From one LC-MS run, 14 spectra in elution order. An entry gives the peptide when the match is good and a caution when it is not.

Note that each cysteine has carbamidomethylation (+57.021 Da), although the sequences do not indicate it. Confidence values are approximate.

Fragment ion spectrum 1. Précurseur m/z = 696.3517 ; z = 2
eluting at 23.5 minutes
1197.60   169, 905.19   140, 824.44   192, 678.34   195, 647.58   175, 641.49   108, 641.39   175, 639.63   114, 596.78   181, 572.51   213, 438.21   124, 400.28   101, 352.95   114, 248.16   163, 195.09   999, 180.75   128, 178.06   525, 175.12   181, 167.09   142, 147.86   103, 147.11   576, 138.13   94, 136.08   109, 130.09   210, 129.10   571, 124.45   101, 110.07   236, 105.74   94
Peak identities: imm(H) at 110.07 | y1-H2O+ at 129.10 | y1-NH3+ at 130.09 | imm(Y) at 136.08 | y1+ at 147.11 | a2+ at 167.09 | b2+ at 195.09 | y2+ at 248.16 | b4+ at 438.21 | y7+ at 824.44
Peptide: GHDKEVLNSYTK isolated at M+1, 0.90
Bonds covered: 5 of 11 | Species: Mytilus edulis

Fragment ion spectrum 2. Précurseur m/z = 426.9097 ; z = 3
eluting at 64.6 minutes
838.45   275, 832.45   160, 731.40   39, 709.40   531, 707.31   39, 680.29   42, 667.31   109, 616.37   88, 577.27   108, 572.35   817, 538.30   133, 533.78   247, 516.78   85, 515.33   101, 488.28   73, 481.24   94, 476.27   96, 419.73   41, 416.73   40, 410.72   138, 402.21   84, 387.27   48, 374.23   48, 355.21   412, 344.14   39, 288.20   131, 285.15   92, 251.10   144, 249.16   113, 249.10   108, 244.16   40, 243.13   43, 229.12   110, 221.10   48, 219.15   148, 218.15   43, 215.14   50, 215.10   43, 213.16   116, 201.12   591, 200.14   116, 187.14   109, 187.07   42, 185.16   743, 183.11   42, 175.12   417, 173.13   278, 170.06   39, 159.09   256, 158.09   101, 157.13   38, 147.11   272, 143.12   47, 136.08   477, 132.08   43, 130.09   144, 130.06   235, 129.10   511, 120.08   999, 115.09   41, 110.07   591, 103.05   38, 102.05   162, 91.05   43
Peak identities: imm(E) at 102.05 | imm(H) at 110.07 | y1-NH3+ at 158.09 | y1+ at 175.12 | a2+ at 185.16 | internal DI-CO at 201.12 | b2+ at 213.16 | internal VD at 215.10 | internal IE-CO at 215.14 | internal DI at 229.12 | internal IE at 243.13 | internal GQV at 285.15 | y2+ at 288.20 | y6++ at 355.21 | y3+ at 387.27 | y7-H2O++ at 410.72 | y7++ at 419.73 | y8++ at 476.27 | y4+ at 515.33 | y9++ at 533.78 | y5+ at 572.35 | y6+ at 709.40 | y7+ at 838.45
Peptide: LVDIEHGQVLR, 0.75 / another sequence or form, 0.25

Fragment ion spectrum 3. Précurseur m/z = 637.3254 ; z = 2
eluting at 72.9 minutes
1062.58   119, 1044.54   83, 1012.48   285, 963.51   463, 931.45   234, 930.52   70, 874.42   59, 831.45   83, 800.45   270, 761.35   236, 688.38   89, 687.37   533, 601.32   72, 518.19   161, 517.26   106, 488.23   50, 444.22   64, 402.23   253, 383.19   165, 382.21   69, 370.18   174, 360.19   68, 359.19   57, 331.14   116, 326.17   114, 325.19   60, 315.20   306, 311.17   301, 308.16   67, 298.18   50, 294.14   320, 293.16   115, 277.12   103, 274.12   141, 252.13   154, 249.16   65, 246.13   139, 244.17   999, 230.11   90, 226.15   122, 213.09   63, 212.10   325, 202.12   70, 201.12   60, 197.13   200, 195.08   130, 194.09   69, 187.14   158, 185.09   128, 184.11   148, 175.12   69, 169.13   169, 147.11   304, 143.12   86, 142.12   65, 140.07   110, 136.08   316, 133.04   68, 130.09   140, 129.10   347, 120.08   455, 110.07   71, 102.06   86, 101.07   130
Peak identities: a1+ at 101.07 | imm(E) at 102.06 | y1-H2O+ at 129.10 | y1-NH3+ at 130.09 | imm(C(cam)) at 133.04 | y1+ at 147.11 | a2+ at 202.12 | b2-H2O+ at 212.10 | b2-NH3+ at 213.09 | y2-H2O+ at 226.15 | b2+ at 230.11 | y2+ at 244.17 | a3+ at 315.20 | b3-H2O+ at 325.19 | b3-NH3+ at 326.17 | internal GIC at 331.14 | y3+ at 359.19 | b4-H2O+ at 382.21 | b4-NH3+ at 383.19 | y4+ at 488.23 | internal CLED at 518.19 | y5+ at 601.32 | y6+ at 761.35 | y7+ at 874.42 | y8+ at 931.45 | b9-H2O+ at 1012.48 | y9+ at 1044.54
Peptide: QTIGICLEDPK, 0.75 / another sequence or form, 0.25

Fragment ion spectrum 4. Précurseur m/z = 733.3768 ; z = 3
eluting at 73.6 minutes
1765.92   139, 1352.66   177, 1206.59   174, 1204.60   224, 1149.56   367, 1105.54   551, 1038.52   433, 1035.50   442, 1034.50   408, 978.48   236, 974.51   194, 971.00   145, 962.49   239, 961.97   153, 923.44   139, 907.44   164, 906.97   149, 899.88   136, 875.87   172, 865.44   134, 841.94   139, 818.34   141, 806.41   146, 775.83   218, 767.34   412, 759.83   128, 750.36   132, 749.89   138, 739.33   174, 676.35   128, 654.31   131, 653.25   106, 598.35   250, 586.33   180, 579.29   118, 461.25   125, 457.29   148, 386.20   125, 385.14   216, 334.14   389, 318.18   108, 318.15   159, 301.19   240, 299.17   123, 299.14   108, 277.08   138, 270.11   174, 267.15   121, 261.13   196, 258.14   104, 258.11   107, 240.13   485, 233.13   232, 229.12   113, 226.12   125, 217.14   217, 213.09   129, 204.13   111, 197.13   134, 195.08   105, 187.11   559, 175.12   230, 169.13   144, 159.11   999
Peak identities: b2-H2O+ at 240.13 | b2+ at 258.14 | b3+ at 386.20 | y12++ at 676.35 | y13++ at 749.89 | y14++ at 806.41 | y15++ at 841.94 | y17-NH3++ at 961.97 | y9+ at 1034.50 | y9+ 13C at 1035.50 | y10+ at 1105.54 | y11+ at 1204.60
Peptide: EKQEAIFFVAGTSREEVEK isolated at M+1, 0.98
Bonds covered: 9 of 18 | Species: Mytilus edulis

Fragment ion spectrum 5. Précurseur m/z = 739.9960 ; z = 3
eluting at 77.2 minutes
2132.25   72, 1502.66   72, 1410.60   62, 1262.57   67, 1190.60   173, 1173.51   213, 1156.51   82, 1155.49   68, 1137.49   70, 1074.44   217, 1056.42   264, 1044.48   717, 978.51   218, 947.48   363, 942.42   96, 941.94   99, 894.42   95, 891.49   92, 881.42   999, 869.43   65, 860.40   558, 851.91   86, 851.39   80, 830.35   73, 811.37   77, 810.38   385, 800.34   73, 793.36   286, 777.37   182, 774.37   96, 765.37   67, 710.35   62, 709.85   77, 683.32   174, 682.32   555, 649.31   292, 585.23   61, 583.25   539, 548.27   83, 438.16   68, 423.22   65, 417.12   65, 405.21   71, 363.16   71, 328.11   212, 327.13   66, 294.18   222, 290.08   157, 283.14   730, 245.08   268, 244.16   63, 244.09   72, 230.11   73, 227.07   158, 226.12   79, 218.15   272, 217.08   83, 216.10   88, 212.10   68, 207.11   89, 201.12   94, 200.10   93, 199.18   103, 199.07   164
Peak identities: internal AQ at 200.10 | internal TQ-H2O at 212.10 | internal EN-CO at 216.10 | a2+ at 217.08 | b2-H2O+ at 227.07 | internal TQ at 230.11 | internal EN at 244.09 | b2+ at 245.08 | internal CE at 290.08 | y2+ at 294.18 | b3-H2O+ at 328.11 | internal YAQ at 363.16 | y3-H2O+ at 405.21 | y4+ at 583.25 | y5+ at 682.32 | y6-NH3+ at 793.36 | y6+ at 810.38 | y7+ at 881.42 | y8+ at 1044.48 | b9-H2O+ at 1056.42 | b9+ at 1074.44 | b10-H2O+ at 1155.49 | b10+ at 1173.51
Peptide: EDTQENKDNVYAQVCEFK isolated at M+1, 0.99
Bonds covered: 8 of 17 | Species: Mytilus edulis

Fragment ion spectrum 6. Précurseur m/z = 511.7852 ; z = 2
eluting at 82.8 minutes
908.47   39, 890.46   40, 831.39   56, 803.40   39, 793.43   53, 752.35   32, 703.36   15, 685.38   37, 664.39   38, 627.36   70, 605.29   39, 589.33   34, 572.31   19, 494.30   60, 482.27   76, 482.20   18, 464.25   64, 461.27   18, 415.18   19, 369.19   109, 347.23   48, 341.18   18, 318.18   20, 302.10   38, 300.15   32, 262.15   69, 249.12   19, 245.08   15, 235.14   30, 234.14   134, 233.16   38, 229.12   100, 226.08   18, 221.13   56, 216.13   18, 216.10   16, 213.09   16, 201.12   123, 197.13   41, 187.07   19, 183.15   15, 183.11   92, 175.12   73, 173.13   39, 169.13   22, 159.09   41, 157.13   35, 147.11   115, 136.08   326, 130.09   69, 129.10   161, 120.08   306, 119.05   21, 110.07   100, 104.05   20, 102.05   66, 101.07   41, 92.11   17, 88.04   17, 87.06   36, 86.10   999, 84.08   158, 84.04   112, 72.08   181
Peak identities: imm(E-H2O) at 84.04 | imm(K-NH3) at 84.08 | imm(L/I) at 86.10 | imm(D) at 88.04 | imm(E) at 102.05 | imm(F) at 120.08 | y1-H2O+ at 129.10 | y1-NH3+ at 130.09 | y1+ at 147.11 | internal EG at 187.07 | a2+ at 201.12 | y2-H2O+ at 216.13 | b2+ at 229.12 | y2+ at 234.14 | internal DE at 245.08 | internal EGI at 300.15 | internal DEG at 302.10 | internal GIF at 318.18 | y3+ at 347.23 | b4+ at 415.18 | internal IFIS at 461.27 | y4+ at 494.30 | y6+ at 664.39 | y7+ at 793.43 | y8-H2O+ at 890.46 | y8+ at 908.47
Peptide: LDEGIFISK isolated at M+1, 0.99
Bonds covered: 8 of 8 | Species: Mytilus edulis

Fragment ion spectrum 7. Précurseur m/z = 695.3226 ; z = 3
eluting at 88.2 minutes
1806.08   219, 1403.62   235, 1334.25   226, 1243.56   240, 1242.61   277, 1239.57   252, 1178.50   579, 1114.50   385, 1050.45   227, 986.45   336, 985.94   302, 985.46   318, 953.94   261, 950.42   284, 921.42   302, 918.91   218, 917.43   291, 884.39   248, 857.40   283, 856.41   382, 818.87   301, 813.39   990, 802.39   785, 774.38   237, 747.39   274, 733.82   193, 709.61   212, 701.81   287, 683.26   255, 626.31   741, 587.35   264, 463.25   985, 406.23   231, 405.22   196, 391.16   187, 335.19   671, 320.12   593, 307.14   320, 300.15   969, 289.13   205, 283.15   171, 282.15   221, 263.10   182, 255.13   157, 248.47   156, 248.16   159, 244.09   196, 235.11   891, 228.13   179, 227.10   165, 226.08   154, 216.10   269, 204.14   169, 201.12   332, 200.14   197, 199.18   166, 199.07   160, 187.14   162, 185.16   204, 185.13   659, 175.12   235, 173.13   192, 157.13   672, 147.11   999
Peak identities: y1+ at 147.11 | a2+ at 157.13 | b2+ at 185.13 | internal GAS at 216.10 | y2+ at 248.16 | b3-H2O+ at 282.15 | b3+ at 300.15 | internal DFG at 320.12 | y3+ at 335.19 | internal ADFG at 391.16 | y4+ at 406.23 | y5+ at 463.25 | y6+ at 626.31 | y12++ at 733.82 | y14++ at 818.87 | y8-CH4SO+ at 856.41 | y9-CH4SO+ at 985.46 | y10-CH4SO+ at 1114.50 | y10+ at 1178.50
Peptide: IADFGLCKEEM[+15.9949]FYGASTK isolated at M+1, 0.99
Bonds covered: 11 of 17 | Species: Mytilus edulis

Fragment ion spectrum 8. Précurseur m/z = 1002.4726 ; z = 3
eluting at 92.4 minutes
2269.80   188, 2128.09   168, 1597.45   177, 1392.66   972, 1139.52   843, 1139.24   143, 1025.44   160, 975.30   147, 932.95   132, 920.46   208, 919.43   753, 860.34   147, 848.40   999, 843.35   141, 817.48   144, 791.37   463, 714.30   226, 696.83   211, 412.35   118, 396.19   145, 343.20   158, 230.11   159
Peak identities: b3+ at 230.11 | b4+ at 343.20 | y7++ at 396.19 | y14++ at 696.83 | y7+ at 791.37 | y8+ at 848.40 | y9+ at 919.43 | y11+ at 1139.52 | y14+ at 1392.66
Peptide: GATLQIDAPSTQNGEEPGVGYAGPGSNFNR isolated at M+1, 0.45 / GATLQIDAPSTQN[+0.9840]GEEPGVGYAGPGSNFNR, 0.15 / another sequence or form, 0.40

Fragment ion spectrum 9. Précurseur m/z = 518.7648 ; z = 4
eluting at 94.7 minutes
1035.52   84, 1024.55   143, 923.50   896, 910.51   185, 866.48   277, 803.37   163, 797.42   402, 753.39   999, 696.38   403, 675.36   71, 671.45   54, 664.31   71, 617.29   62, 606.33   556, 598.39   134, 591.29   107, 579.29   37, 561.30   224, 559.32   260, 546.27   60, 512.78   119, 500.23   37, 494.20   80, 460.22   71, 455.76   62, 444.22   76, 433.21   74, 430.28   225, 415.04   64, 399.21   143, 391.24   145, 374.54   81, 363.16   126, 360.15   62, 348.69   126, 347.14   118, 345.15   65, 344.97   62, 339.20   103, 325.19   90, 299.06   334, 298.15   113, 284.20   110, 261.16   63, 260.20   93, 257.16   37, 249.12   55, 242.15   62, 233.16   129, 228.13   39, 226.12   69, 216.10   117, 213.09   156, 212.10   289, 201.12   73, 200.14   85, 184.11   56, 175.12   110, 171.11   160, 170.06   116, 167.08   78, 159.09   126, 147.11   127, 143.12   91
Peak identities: imm(W) at 159.09 | y1+ at 175.12 | y2-NH3+ at 257.16 | b2-NH3+ at 298.15 | internal PNI at 325.19 | y6++ at 348.69 | internal FPD at 360.15 | y10+++ at 374.54 | y7++ at 399.21 | y4+ at 430.28 | b3+ at 444.22 | y8++ at 455.76 | y9++ at 512.78 | y5+ at 559.32 | y10++ at 561.30 | b4+ at 591.29 | y6+ at 696.38 | y7+ at 797.42 | b6+ at 803.37 | y8+ at 910.51 | y9+ at 1024.55
Peptide: WKEFPDFPNITHEGVVR isolated at M+1, 0.99
Bonds covered: 11 of 16 | Species: Mytilus edulis

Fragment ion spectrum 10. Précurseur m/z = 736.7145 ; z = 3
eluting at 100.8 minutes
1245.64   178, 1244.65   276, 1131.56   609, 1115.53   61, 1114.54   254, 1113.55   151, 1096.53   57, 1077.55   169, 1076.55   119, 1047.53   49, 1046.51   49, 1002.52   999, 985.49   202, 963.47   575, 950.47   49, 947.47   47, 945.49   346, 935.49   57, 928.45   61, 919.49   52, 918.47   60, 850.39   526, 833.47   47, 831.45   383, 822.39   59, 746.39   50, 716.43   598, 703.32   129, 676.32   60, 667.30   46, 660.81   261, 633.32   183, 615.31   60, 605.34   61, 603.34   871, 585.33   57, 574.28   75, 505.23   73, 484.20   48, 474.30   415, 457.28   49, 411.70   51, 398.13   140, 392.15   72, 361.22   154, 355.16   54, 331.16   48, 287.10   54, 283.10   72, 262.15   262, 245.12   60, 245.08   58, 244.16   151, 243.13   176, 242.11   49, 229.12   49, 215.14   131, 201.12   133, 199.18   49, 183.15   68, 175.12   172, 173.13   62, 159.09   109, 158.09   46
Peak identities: y1-NH3+ at 158.09 | y1+ at 175.12 | internal DI-CO at 201.12 | internal LE-CO at 215.14 | internal DI at 229.12 | b3-H2O+ at 242.11 | internal LE at 243.13 | internal DE at 245.08 | y2-NH3+ at 245.12 | y2+ at 262.15 | internal GND at 287.10 | b4+ at 331.16 | y3+ at 361.22 | internal DEF at 392.15 | y4-NH3+ at 457.28 | y4+ at 474.30 | internal DEFL at 505.23 | b6+ at 574.28 | y5-H2O+ at 585.33 | y5+ at 603.34 | b7+ at 703.32 | y6+ at 716.43 | a8+ at 822.39 | y7+ at 831.45 | b8+ at 850.39 | y8+ at 945.49 | b9+ at 963.47 | y9-NH3+ at 985.49 | y9+ at 1002.52 | b10+ at 1076.55 | b10+ 13C at 1077.55 | y10-H2O+ at 1113.55 | y10+ at 1131.56
Peptide: ASTAKDEFLLEGNDIELVSR isolated at M+1, 0.99
Bonds covered: 15 of 19 | Species: Mytilus edulis

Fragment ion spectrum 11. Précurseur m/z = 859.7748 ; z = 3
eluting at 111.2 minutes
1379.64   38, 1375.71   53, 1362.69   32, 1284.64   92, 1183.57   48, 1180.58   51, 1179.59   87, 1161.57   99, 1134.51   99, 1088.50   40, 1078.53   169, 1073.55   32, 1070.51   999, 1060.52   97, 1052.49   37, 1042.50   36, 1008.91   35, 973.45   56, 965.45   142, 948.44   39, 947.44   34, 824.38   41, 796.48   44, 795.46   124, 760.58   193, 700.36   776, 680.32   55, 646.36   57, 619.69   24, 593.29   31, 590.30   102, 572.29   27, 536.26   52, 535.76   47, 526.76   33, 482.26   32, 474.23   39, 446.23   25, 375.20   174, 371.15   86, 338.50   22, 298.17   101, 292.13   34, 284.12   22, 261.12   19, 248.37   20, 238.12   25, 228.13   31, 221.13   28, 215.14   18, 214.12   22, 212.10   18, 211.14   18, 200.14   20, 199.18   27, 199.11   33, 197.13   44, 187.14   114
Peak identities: internal TI-CO at 187.14 | internal TI-H2O at 197.13 | internal LP at 211.14 | internal TI at 215.14 | internal PGTD at 371.15 | y3+ at 375.20 | b9-H2O++ at 474.23 | y10-H2O++ at 526.76 | y10++ at 535.76 | y10++ 13C at 536.26 | b11++ at 590.30 | b5+ at 593.29 | b6+ at 680.32 | y6+ at 700.36 | b9-H2O+ at 947.44 | b9-NH3+ at 948.44 | b9+ at 965.45 | y9+ at 973.45 | y10-H2O+ at 1052.49 | b10-H2O+ at 1060.52 | y10+ at 1070.51 | b10+ at 1078.53 | b11-H2O+ at 1161.57 | b11+ at 1179.59 | y11+ at 1183.57 | y12+ at 1284.64 | b13-H2O+ at 1375.71
Peptide: KYDVSSPSTITITLPGTDPLDAER isolated at M+1, 0.90
Bonds covered: 11 of 23 | Species: Mytilus edulis

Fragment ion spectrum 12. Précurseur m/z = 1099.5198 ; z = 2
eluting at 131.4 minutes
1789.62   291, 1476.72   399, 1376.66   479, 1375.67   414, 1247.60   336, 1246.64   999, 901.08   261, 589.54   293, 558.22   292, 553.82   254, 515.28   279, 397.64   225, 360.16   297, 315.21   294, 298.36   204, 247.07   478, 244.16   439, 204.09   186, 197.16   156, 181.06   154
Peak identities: y2+ at 244.16 | b2+ at 247.07 | y3+ at 315.21 | b3+ at 360.16 | y5+ at 515.28 | b5-H2O+ at 558.22 | y13+ at 1246.64 | y14+ at 1375.67
Peptide: DMLSEFVEGSTQTGTVAEAPK isolated at M+1, 0.90
Bonds covered: 7 of 20 | Species: Mytilus edulis

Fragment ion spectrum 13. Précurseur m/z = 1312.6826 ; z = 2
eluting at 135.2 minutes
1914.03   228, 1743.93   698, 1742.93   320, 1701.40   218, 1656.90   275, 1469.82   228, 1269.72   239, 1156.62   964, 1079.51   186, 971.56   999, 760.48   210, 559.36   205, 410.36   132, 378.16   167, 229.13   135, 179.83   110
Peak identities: y2-NH3+ at 229.13 | internal TFE at 378.16 | y5+ at 559.36 | y9+ at 971.56 | y11+ at 1156.62 | y12+ at 1269.72 | y14+ at 1469.82 | y17+ at 1742.93 | y17+ 13C at 1743.93
Peptide: VTFEYAGISGESLLGQPDTVSIIAR isolated at M+1, 0.90
Bonds covered: 6 of 24 | Species: Mytilus edulis

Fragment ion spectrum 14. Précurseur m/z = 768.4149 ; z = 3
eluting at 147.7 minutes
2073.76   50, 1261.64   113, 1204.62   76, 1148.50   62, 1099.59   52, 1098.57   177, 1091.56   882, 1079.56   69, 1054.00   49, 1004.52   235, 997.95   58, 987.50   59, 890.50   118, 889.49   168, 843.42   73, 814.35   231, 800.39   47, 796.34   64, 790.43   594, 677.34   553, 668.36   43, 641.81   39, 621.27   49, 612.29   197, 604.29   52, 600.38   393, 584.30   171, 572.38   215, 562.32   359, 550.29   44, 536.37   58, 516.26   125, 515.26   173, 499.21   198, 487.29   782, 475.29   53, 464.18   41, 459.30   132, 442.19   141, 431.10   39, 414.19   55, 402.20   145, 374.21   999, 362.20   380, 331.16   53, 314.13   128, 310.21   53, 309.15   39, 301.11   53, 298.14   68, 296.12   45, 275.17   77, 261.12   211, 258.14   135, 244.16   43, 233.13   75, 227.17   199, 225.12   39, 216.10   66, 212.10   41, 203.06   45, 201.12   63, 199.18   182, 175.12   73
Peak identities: a2+ at 199.18 | internal IS at 201.12 | internal SD at 203.06 | internal SQ at 216.10 | b2+ at 227.17 | internal LM[+15.9949]-CO at 233.13 | y2-NH3+ at 258.14 | internal LM[+15.9949] at 261.12 | y2+ at 275.17 | internal PTD-H2O at 296.12 | internal DQG at 301.11 | b3-CH4SO+ at 310.21 | internal PTD at 314.13 | y3+ at 362.20 | b3+ at 374.21 | internal DQGI at 414.19 | internal PTDQ at 442.19 | a4+ at 459.30 | y4+ at 475.29 | b4+ at 487.29 | internal PTDQG at 499.21 | b5-CH4SO+ at 536.37 | y5+ at 562.32 | a5+ at 572.38 | b5+ at 600.38 | internal PTDQGI at 612.29 | y6+ at 677.34 | y7+ at 790.43 | y16-NH3++ at 843.42 | y8+ at 889.49 | y9-NH3+ at 987.50 | y9+ at 1004.52 | y10+ at 1091.56 | b10+ at 1098.57 | y11+ at 1204.62 | y12+ at 1261.64
Peptide: LLM[+15.9949]LIPTDQGISDVLDSISQK isolated at M+1, 0.99
Bonds covered: 15 of 20

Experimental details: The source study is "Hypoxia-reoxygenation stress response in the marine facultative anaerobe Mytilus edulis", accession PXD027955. Material from Mytilus edulis was analysed. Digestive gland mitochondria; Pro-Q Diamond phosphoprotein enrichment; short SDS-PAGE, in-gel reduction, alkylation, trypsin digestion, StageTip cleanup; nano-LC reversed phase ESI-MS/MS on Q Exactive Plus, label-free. Recorded for this sample: material: digestive gland mitochondria; extract: phosphoprotein enrichment; treatment: normoxic control. For digestion, trypsin was used.